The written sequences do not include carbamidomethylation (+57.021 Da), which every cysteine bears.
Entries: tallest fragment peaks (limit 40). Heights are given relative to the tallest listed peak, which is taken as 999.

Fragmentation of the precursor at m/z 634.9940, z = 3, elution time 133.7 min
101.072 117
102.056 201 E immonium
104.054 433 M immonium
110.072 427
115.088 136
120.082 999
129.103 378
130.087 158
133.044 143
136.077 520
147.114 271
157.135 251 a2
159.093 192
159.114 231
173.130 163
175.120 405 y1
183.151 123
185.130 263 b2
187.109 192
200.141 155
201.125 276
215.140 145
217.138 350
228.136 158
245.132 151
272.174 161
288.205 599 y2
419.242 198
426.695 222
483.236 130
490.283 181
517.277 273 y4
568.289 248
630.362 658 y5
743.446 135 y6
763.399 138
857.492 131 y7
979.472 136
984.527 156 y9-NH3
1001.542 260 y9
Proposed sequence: IAMETENIGSNILNDLR [almost certain, 99%]
Mods: none; Monoisotopic mass: 1901.9517 Da; Precursor error: +4.5 ppm; Intensity explained: 36%; Backbone bonds with an ion: 8 of 16; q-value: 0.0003; Protein's organism: Candida albicans; Measured neutral mass: 1901.960 Da; Order not shown by the fragments: I1-A2, M3-I8, G9-S10, N14-D15

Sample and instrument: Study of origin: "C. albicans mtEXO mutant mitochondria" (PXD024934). Species sampled: Candida albicans. Sample conditions: material: isolated mitochondria; extract: FASP trypsin digest. The enzyme used for digestion was trypsin. Spectra were recorded on LTQ Orbitrap Elite using HCD fragmentation.